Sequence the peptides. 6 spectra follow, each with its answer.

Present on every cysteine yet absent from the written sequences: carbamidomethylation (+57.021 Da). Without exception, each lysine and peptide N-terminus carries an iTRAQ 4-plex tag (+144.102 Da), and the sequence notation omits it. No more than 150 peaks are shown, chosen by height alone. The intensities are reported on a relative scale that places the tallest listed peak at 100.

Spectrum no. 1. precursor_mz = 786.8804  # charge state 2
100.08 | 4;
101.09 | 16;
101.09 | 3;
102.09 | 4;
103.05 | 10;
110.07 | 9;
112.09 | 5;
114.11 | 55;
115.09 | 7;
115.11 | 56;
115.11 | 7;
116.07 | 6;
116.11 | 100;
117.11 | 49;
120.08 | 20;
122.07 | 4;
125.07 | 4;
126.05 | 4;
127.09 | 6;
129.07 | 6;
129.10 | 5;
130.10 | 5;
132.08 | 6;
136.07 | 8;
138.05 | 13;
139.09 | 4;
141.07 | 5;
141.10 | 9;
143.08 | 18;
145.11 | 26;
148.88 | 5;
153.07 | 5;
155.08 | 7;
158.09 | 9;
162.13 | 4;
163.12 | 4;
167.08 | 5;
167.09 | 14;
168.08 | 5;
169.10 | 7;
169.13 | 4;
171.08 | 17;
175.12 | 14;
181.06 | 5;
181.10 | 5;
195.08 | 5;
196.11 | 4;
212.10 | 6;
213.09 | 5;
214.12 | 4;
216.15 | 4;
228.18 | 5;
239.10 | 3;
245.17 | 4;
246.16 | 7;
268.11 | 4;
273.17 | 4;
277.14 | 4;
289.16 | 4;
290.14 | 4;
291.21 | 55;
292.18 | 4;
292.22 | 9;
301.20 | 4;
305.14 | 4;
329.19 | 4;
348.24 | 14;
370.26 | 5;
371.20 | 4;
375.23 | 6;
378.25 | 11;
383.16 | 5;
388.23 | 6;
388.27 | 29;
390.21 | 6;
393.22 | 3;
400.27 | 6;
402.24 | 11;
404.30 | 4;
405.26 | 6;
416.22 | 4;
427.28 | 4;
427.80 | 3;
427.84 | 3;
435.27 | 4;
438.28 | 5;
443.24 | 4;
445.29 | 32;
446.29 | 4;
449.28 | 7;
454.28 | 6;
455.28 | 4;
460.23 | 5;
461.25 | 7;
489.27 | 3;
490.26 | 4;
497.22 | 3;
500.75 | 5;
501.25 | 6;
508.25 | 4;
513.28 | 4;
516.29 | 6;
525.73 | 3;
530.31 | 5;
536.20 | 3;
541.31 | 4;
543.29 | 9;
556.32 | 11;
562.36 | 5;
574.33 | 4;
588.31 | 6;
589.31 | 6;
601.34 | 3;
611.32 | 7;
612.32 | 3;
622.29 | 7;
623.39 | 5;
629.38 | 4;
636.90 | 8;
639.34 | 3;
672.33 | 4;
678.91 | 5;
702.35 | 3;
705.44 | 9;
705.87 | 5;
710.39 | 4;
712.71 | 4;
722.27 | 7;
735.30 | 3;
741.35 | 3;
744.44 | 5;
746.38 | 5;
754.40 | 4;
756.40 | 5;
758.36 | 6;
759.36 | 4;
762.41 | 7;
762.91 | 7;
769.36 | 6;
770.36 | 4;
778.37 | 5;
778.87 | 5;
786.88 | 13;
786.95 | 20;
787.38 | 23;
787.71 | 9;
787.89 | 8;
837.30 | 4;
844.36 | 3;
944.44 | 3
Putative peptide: FESNFNTQATNR (good, 90%)
Explained peaks:
immonium R-NH3 112.09
reporter 114.11
reporter 115.11
reporter 115.11
reporter 116.11
reporter 117.11
immonium F 120.08
whole tag 145.11
y1-NH3 158.09
y1 175.12
y2 289.16
b1 292.18
y3 390.21
a2 393.22
y4-H2O 443.24
y4 461.25
b3 508.25
y5 589.31
b4 622.29
b5 769.36
b5 M+1 770.36
precursor-NH3++ 778.37
precursor-NH3++ M+1 778.87
precursor++ 786.88
precursor++ M+1 787.38

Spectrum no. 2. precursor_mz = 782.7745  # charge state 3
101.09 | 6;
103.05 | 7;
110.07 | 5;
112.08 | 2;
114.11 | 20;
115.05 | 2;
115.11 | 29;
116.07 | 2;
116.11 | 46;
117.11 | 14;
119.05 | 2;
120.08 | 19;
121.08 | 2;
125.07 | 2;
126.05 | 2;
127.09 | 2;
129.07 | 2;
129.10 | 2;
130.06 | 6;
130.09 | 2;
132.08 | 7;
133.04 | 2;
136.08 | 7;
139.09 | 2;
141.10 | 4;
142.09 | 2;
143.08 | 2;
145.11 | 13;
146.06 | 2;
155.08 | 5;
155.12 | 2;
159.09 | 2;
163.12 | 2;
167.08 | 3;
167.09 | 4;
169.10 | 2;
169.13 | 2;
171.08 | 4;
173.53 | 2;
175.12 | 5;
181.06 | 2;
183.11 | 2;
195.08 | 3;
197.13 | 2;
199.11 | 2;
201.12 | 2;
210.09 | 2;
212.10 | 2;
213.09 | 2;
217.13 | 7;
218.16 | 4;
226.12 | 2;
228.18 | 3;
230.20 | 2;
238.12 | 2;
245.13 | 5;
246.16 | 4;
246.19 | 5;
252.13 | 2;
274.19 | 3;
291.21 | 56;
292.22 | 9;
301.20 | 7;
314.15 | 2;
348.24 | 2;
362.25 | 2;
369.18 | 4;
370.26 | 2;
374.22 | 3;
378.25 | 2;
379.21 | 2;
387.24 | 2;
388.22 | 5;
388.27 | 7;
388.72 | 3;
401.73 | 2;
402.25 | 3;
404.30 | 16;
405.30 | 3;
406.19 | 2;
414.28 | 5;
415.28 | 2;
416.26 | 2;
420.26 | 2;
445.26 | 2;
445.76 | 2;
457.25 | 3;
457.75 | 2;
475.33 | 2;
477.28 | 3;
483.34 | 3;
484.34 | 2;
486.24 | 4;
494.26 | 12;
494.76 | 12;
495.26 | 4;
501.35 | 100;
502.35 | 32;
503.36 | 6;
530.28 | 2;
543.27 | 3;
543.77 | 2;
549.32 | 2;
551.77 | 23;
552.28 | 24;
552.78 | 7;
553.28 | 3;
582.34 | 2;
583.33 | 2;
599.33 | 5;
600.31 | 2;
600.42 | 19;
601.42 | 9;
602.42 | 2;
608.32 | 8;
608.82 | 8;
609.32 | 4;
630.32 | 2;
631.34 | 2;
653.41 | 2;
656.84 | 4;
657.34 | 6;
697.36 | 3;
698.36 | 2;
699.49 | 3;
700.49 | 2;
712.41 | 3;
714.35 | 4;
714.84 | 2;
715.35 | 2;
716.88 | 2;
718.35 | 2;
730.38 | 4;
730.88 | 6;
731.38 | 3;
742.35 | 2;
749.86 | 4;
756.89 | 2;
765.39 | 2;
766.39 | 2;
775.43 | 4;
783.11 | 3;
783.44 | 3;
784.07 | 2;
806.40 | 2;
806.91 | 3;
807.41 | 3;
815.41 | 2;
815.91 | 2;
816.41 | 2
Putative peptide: TCPKPDDLPFSTVVPLK (firm, 99%)
Explained peaks:
reporter 114.11
reporter 115.11
reporter 116.11
reporter 117.11
immonium F 120.08
immonium F M+1 121.08
immonium C(cam) 133.04
whole tag 145.11
internal VP-CO 169.13
internal TV-H2O 183.11
internal VP 197.13
internal TV 201.12
internal PD 213.09
internal PF-CO 217.13
a1 218.16
internal PF 245.13
b1 246.16
y1-NH3 274.19
y1 291.21
y1 M+1 292.22
internal PK 370.26
b4++ 388.22
b4++ M+1 388.72
y2 404.30
y2 M+1 405.30
b2 406.19
y3-H2O 483.34
y3-H2O M+1 484.34
b6++ 494.26
b6++ M+1 494.76
b6++ M+2 495.26
y3 501.35
y3 M+1 502.35
y3 M+2 503.36
internal CPK 530.28
b7++ 551.77
b7++ M+1 552.28
b7++ M+2 552.78
b7++ M+3 553.28
internal PKPD 582.34
internal KPDD 600.31
y4 600.42
y4 M+1 601.42
b8++ 608.32
b8++ M+1 608.82
b8++ M+2 609.32
internal PFSTVV 631.34
b9++ 656.84
b9++ M+1 657.34
internal PKPDD 697.36
internal PKPDD M+1 698.36
y5 699.49
y5 M+1 700.49
b10++ 730.38
b10++ M+1 730.88
b10++ M+2 731.38
b11-NH3++ 765.39
b4 775.43
b12-H2O++ 815.41
b12-H2O++ M+1 815.91
b12-H2O++ M+2 816.41

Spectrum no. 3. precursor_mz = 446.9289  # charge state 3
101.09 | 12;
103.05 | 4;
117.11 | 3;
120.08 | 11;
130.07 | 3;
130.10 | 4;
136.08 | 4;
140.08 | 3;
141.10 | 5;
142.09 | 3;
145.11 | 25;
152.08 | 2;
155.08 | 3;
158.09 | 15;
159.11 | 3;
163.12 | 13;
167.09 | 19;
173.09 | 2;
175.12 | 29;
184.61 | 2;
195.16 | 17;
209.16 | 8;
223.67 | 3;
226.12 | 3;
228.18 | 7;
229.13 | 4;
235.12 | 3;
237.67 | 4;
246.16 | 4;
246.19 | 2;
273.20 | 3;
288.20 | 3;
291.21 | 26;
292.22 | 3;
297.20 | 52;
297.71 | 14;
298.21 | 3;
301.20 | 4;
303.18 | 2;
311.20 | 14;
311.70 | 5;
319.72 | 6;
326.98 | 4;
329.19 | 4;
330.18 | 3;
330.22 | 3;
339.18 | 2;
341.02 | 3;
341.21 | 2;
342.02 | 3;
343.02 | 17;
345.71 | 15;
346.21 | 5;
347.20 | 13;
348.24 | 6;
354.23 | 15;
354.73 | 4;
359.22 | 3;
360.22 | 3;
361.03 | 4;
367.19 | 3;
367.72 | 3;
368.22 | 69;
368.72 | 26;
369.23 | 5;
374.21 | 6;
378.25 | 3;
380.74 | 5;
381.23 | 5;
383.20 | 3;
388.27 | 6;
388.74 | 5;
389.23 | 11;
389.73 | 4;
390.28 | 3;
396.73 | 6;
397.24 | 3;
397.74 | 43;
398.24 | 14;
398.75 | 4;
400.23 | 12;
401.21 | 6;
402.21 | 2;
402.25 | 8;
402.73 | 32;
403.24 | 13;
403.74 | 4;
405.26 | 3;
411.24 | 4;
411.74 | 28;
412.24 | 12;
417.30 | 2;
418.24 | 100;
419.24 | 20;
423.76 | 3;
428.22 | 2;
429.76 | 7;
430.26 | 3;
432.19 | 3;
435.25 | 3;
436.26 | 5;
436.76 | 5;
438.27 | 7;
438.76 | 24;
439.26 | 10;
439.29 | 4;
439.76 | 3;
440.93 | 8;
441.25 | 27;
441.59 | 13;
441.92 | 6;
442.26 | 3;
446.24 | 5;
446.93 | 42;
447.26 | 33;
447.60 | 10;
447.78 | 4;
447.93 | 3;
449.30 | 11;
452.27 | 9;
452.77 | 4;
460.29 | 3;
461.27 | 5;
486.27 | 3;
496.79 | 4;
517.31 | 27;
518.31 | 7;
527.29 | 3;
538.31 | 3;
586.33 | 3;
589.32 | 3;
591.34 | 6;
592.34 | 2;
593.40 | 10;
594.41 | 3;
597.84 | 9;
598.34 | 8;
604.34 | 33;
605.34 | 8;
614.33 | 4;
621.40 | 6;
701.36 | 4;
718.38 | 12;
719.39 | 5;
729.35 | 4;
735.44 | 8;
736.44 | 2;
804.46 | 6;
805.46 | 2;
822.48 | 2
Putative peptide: KGFNSVATAR (firm, 99%)
Explained peaks:
reporter 117.11
immonium F 120.08
whole tag 145.11
internal AT-H2O 155.08
y1-NH3 158.09
internal AT 173.09
y1 175.12
b1++ 209.16
y2-NH3 229.13
b2++ 237.67
y2 246.16
b3++ 311.20
b3++ M+1 311.70
y3-H2O 329.19
y3-NH3 330.18
y3 347.20
b4++ 368.22
b4++ M+1 368.72
b4++ M+2 369.23
y4-H2O 400.23
y4-NH3 401.21
y4-NH3 M+1 402.21
b5-H2O++ 402.73
b5-H2O++ M+1 403.24
b5-H2O++ M+2 403.74
b5++ 411.74
b5++ M+1 412.24
b1 417.30
y4 418.24
y4 M+1 419.24
precursor-H2O+++ 440.93
precursor-NH3+++ 441.25
precursor-NH3+++ M+1 441.59
precursor-NH3+++ M+2 441.92
precursor-NH3+++ M+3 442.26
precursor+++ 446.93
precursor+++ M+1 447.26
precursor+++ M+2 447.60
precursor+++ M+3 447.93
b6-H2O++ 452.27
b6-H2O++ M+1 452.77
b6++ 461.27
b7++ 496.79
y5 517.31
y5 M+1 518.31
b8-H2O++ 538.31
y6-H2O 586.33
a3 593.40
a3 M+1 594.41
y6 604.34
y6 M+1 605.34
b3 621.40
y7-NH3 701.36
y7 718.38
y7 M+1 719.39
b4 735.44
b4 M+1 736.44
b5-H2O 804.46
b5-H2O M+1 805.46
b5 822.48

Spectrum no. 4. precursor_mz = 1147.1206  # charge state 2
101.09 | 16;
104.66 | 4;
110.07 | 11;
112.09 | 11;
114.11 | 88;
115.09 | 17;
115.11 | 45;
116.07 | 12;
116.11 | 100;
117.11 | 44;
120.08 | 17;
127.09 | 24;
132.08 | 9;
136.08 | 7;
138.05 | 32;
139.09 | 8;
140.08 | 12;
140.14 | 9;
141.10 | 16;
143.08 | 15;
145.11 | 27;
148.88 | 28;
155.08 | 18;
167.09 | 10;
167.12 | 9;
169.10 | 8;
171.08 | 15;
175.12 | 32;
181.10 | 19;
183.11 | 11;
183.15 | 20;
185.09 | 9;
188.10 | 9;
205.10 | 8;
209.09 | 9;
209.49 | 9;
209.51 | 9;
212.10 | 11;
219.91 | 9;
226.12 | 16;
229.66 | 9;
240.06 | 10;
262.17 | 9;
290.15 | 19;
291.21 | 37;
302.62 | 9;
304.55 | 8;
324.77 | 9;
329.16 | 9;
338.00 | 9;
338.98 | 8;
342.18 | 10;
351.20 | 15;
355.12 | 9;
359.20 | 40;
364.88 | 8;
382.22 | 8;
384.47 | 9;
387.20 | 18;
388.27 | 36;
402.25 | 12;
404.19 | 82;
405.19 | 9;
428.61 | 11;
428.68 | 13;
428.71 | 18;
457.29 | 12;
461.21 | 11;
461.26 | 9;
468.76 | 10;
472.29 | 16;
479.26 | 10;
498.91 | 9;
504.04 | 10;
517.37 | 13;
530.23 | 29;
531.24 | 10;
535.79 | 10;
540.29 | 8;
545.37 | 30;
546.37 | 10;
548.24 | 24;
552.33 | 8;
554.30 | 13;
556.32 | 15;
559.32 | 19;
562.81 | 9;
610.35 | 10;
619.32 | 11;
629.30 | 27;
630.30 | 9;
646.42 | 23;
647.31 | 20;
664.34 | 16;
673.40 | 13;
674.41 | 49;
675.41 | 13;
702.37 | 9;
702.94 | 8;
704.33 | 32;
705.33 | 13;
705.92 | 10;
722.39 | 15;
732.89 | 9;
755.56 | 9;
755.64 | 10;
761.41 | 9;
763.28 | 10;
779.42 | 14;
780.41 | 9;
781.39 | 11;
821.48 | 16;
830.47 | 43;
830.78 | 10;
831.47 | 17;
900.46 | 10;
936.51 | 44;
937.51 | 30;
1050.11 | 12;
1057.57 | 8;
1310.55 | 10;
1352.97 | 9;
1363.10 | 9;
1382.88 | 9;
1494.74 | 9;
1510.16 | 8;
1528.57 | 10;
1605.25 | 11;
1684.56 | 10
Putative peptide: QKEFDPTITDASLSLPSR (firm, 99%)
Explained peaks:
immonium R-NH3 112.09
reporter 114.11
reporter 115.11
reporter 116.11
reporter 117.11
immonium F 120.08
whole tag 145.11
y1 175.12
y3-NH3 342.18
y3 359.20
y4 472.29
a2 517.37
b2 545.37
b2 M+1 546.37
y5 559.32
a3 646.42
internal KEFD 664.34
b3 674.41
b3 M+1 675.41
b4 821.48
y8 830.47
y8 M+1 831.47
b5 936.51
b5 M+1 937.51

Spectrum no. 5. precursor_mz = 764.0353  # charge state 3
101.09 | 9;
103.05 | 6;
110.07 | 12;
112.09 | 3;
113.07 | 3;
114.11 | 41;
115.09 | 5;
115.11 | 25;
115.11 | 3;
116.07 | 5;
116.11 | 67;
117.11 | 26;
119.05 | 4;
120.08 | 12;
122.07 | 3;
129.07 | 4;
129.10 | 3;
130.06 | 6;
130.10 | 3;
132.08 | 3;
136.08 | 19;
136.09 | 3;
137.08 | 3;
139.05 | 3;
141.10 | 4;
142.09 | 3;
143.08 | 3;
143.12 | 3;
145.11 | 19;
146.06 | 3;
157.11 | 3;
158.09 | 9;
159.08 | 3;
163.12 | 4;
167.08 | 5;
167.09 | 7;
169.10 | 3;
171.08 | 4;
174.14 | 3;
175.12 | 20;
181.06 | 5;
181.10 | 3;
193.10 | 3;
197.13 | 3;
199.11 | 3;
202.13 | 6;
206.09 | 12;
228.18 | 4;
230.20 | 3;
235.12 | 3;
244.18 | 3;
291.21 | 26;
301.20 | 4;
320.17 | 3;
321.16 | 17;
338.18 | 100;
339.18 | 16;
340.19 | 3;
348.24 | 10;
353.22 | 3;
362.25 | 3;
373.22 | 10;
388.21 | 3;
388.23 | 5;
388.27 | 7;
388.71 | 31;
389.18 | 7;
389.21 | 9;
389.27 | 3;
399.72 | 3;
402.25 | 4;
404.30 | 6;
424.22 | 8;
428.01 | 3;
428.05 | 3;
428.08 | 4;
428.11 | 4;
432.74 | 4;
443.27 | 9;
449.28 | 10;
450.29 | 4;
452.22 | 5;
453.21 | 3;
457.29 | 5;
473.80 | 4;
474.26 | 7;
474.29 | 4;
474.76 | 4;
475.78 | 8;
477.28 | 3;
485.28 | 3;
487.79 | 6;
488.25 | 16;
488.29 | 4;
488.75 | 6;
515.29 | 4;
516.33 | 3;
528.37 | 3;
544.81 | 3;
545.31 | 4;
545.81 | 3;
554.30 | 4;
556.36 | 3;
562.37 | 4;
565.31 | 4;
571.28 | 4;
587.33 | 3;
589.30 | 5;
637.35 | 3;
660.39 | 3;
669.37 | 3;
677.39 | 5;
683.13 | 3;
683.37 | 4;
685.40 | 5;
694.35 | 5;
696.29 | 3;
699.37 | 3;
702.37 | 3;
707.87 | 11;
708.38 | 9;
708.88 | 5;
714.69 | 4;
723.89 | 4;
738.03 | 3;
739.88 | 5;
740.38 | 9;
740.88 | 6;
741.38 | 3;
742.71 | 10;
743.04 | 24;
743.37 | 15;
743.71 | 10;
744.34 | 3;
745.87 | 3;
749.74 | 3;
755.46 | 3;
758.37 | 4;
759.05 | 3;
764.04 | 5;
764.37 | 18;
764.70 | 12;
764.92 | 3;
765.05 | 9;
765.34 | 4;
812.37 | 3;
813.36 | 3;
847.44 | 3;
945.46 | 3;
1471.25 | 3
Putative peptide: LDSELKNM[Oxidation]QDMVEDYR (good, 95%)
Explained peaks:
immonium R-NH3 112.09
reporter 114.11
reporter 115.11
reporter 115.11
reporter 116.11
reporter 117.11
immonium Y 136.08
immonium Y M+1 137.08
whole tag 145.11
y1-H2O 157.11
y1-NH3 158.09
y1 175.12
a1 230.20
y2-H2O 320.17
y2-NH3 321.16
y2 338.18
y2 M+1 339.18
y2 M+2 340.19
b2 373.22
y3 453.21
b6++ 487.79
b6++ M+1 488.29
b7++ 544.81
b4-H2O 571.28
b4 589.30
b5 702.37
b10++ 739.88
precursor-CH4SO+++ 742.71
precursor-CH4SO+++ M+1 743.04
precursor-CH4SO+++ M+2 743.37
precursor-CH4SO+++ M+3 743.71
precursor+++ 764.04
y6 812.37

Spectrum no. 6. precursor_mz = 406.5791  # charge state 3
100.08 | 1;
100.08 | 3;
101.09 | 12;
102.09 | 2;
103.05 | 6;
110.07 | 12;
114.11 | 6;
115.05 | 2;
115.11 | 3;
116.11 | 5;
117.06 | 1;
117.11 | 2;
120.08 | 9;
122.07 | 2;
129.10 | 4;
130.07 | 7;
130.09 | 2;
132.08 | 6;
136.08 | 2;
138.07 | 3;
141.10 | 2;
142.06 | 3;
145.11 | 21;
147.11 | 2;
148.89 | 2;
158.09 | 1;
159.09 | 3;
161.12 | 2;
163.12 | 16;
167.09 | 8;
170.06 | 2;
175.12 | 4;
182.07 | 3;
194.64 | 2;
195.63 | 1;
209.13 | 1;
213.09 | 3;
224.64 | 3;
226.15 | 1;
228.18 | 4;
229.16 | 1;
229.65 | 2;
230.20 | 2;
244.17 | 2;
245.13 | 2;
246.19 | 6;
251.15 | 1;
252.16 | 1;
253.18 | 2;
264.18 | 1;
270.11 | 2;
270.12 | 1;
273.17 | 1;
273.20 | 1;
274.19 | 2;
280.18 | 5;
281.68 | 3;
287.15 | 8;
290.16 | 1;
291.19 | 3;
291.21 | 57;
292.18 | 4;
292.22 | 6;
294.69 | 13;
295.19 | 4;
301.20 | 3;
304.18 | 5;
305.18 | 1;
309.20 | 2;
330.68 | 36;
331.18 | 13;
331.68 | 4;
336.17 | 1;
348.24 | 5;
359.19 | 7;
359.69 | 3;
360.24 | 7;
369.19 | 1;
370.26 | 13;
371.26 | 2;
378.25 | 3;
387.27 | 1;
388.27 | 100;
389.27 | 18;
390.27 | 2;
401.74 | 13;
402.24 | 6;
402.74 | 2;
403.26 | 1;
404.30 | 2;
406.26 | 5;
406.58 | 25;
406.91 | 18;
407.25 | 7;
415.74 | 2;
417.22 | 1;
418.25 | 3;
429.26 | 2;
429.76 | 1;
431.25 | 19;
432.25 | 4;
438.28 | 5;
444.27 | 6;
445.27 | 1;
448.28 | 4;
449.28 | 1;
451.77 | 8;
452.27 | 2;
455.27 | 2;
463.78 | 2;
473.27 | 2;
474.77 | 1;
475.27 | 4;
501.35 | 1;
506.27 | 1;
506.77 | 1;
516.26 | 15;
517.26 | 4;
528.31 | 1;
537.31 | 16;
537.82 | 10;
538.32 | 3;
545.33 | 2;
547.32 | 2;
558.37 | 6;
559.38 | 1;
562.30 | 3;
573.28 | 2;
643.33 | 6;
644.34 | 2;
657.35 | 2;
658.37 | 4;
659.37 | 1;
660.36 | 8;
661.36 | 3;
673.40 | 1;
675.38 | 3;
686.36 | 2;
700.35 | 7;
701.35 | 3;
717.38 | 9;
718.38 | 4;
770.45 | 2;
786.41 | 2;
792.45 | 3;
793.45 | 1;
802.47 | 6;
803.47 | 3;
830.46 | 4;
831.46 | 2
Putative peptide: FRPDGLPK (firm, 99%)
Explained peaks:
reporter 114.11
reporter 115.11
reporter 116.11
reporter 117.11
immonium F 120.08
whole tag 145.11
y2++ 194.64
internal PD 213.09
b2++ 224.64
a1 264.18
internal PDG 270.11
b3++ 273.17
y1-H2O 273.20
y1-NH3 274.19
y1 291.21
b1 292.18
y1 M+1 292.22
b4++ 330.68
b4++ M+1 331.18
b4++ M+2 331.68
b5++ 359.19
b5++ M+1 359.69
internal RPD 369.19
y2-H2O 370.26
y2-H2O M+1 371.26
y2 388.27
y2 M+1 389.27
y2 M+2 390.27
precursor+++ 406.58
precursor+++ M+1 406.91
precursor+++ M+2 407.25
b6++ 415.74
b2-NH3 431.25
b2-NH3 M+1 432.25
b2 448.28
b2 M+1 449.28
y7-NH3++ 455.27
y7++ 463.78
y3 501.35
b3-NH3 528.31
b3 545.33
y4 558.37
y4 M+1 559.38
b4-NH3 643.33
b4-NH3 M+1 644.34
b4 660.36
b4 M+1 661.36
y5 673.40
b5-NH3 700.35
b5-NH3 M+1 701.35
b5 717.38
b5 M+1 718.38
y6 770.45
a6 802.47
a6 M+1 803.47
b6 830.46
b6 M+1 831.46

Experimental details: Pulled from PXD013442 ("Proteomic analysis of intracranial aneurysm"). The sample under study is from Homo sapiens. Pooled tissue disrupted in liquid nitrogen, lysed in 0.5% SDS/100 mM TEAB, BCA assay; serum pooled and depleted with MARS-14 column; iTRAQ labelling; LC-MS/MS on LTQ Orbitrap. Sample details: material: brain vessel tissue; groups in itraq mix: control and three intracranial aneurysm subgroups (pooled). Proteins were subjected to digestion with trypsin. The fragmentation method was HCD, and the measurements were made on LTQ Orbitrap.